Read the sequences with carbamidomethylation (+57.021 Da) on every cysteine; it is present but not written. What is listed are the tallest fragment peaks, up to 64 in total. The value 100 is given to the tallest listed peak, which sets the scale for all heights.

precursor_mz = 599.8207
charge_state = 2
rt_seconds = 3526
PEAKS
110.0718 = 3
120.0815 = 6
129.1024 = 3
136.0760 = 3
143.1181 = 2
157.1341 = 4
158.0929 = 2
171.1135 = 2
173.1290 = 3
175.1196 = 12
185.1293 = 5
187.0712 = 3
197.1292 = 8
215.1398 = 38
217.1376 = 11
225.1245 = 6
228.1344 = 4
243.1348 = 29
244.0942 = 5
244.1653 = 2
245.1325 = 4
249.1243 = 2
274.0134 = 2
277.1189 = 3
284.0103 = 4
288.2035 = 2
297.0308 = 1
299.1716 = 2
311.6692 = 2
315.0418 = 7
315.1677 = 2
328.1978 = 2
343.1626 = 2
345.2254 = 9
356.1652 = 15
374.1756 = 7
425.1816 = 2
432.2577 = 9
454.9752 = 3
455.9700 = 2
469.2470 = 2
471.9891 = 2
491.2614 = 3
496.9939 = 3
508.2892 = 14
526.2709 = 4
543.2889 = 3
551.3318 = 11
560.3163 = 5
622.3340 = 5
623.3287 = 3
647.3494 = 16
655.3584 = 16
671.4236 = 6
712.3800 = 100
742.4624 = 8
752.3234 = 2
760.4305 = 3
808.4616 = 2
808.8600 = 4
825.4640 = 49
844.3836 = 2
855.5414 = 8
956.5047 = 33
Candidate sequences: {"ELMLGFYGIR": "99%"}
Modified residues: none
Molecular formula: C56H87N13O14S
Monoisotopic mass: 1197.6216 Da
Bonds covered: 8 of 9
Neutral mass: 1197.627 Da
Labelled peaks: imm(F) at 120.0815, imm(Y) at 136.0760, int LG-CO at 143.1181, y1-NH3 at 158.0929, int LG at 171.1135, y1 at 175.1196, a2 at 215.1398, int LM-CO at 217.1376, b2-H2O at 225.1245, b2 at 243.1348, int LM at 245.1325, y2 at 288.2035, y3-NH3 at 328.1978, y3 at 345.2254, b3-H2O at 356.1652, b3 at 374.1756, int GFYG at 425.1816, b4-H2O at 469.2470, y4-NH3 at 491.2614, y4 at 508.2892, b5-H2O at 526.2709, y5 at 655.3584, y6 at 712.3800, y7 at 825.4640, y8 at 956.5047

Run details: Biological source: Homo sapiens. The fragmentation method was HCD.